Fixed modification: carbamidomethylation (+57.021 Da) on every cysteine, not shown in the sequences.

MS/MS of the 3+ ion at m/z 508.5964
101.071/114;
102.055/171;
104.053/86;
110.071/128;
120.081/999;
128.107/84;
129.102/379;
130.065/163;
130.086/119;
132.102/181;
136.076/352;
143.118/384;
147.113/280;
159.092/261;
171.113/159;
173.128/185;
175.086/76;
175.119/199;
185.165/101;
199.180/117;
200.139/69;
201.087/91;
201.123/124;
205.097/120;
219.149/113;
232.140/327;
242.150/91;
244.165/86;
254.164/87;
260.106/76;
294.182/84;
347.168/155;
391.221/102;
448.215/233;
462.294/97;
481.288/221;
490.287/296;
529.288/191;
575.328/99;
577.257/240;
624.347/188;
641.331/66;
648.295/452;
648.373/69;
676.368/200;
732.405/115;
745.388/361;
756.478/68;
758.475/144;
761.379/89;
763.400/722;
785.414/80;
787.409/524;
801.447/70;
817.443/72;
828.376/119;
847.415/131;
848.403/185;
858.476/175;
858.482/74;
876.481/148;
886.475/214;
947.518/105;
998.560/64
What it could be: {"RPHVWSLAETN(deam)GR": "very strong"}
Modified residues: deamidation on N11
Elemental formula: C66H102N22O20
Theoretical neutral mass: 1522.7641 Da
Precursor error: +2.2 ppm
Matched intensity: 40%
Cleavages seen: 11 of 12
Observed mass: 1522.767 Da
Ion assignments:
ion	m/z
E immonium	102.055
H immonium	110.071
W immonium	159.092
y1	175.119
y2	232.140
b2	254.164
y3	347.168
b3	391.221
y4	448.215
a4	462.294
b4	490.287
y5	577.257
y6	648.295
a5	648.373
b5	676.368
b6-H2O	745.388
y7	761.379
b6	763.400
y8	848.403
b7-H2O	858.476
b7	876.481
b8	947.518

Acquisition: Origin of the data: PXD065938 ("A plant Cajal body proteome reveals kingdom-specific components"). Origin (species): Nicotiana benthamiana. Sample details: material: leaf nuclear fractions and isolated Cajal bodies; extract: fluorescence-activated sorted nuclei and particles, crosslink reversed; method: label-free, Orbitrap Exploris 480, top20 HCD; pooled peak list. Peptides were produced with trypsin as the protease. Note that fragments of known charge are reported as if singly charged.